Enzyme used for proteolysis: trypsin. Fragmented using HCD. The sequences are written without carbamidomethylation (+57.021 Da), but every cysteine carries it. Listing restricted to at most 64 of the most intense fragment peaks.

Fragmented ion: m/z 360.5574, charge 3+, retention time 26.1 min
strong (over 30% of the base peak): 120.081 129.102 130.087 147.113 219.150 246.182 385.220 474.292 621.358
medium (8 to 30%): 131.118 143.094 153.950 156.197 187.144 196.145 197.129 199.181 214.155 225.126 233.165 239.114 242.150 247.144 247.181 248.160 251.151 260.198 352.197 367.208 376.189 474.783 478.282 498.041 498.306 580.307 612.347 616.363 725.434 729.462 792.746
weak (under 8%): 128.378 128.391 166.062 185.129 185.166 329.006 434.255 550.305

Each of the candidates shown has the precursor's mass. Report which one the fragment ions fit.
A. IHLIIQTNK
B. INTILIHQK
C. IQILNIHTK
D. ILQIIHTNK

(C)
Ion matches (b and y): 2 for A, 1 for B, 7 for C and 3 for D.

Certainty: firm
Matched peaks: 147.113 -> y1 | 248.160 -> y2 | 385.220 -> y3 | 498.306 -> y4 | 612.347 -> y5 | 725.434 -> y6 | 242.150 -> b2 | 129.102 -> y1-18 | 130.087 -> y1-17 | 367.208 -> y3-18 | 474.783 -> y8-18^2 | 225.126 -> b2-17 | 214.155 -> a2 | 352.197 -> int. IHT